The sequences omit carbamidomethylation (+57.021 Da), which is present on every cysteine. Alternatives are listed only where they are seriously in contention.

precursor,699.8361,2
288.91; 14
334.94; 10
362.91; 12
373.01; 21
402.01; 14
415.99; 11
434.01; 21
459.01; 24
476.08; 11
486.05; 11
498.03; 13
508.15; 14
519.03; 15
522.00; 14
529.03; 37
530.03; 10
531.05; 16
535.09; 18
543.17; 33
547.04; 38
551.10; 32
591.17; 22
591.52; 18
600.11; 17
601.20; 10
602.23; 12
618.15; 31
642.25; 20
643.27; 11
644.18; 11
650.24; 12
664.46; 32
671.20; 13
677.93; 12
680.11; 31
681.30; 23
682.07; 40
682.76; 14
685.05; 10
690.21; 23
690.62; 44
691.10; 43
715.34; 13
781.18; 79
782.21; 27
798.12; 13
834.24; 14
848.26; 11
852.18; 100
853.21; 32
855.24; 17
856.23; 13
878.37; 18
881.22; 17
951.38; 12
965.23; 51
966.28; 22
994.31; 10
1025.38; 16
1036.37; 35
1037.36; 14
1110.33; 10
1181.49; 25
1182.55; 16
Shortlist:
  ASGFALATEFDNR | 99%
Molecular formula: C61H91N17O21
Calculated mass: 1397.6575 Da
Precursor mass error: +0.1 ppm
Backbone bonds with an ion: 8 of 12
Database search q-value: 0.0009
Peak identities:
288.91; 14 [y2]
334.94; 10 [a4]
362.91; 12 [b4]
373.01; 21 [none]
402.01; 14 [none]
415.99; 11 [b5-H2O]
434.01; 21 [b5]
459.01; 24 [none]
476.08; 11 [none]
486.05; 11 [none]
498.03; 13 [none]
508.15; 14 [none]
519.03; 15 [none]
522.00; 14 [none]
529.03; 37 [none]
530.03; 10 [none]
531.05; 16 [none]
535.09; 18 [none]
543.17; 33 [none]
547.04; 38 [b6]
551.10; 32 [y4]
591.17; 22 [none]
591.52; 18 [none]
600.11; 17 [b7-H2O]
601.20; 10 [none]
602.23; 12 [none]
618.15; 31 [b7]
642.25; 20 [none]
643.27; 11 [none]
644.18; 11 [none]
650.24; 12 [none]
664.46; 32 [y12++]
671.20; 13 [none]
677.93; 12 [none]
680.11; 31 [y5]
681.30; 23 [none]
682.07; 40 [none]
682.76; 14 [none]
685.05; 10 [none]
690.21; 23 [none]
690.62; 44 [p-H2O++]
691.10; 43 [none]
715.34; 13 [none]
781.18; 79 [y6]
782.21; 27 [y6 iso1]
798.12; 13 [none]
834.24; 14 [y7-H2O]
848.26; 11 [b9]
852.18; 100 [y7]
853.21; 32 [y7 iso1]
855.24; 17 [none]
856.23; 13 [none]
878.37; 18 [none]
881.22; 17 [none]
951.38; 12 [none]
965.23; 51 [y8]
966.28; 22 [y8 iso1]
994.31; 10 [none]
1025.38; 16 [none]
1036.37; 35 [y9]
1037.36; 14 [y9 iso1]
1110.33; 10 [b11]
1181.49; 25 [none]
1182.55; 16 [none]

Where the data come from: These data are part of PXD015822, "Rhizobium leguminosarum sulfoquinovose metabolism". Sample source (organism): Rhizobium cf. leguminosarum. Conditions of this sample: material: whole cell lysate; treatment: sulfoquinovose. Proteolysis: trypsin. Instrument used: LTQ Orbitrap Elite. Fragmentation used: CID. MS2 resolution: low (0.5 m/z tolerance).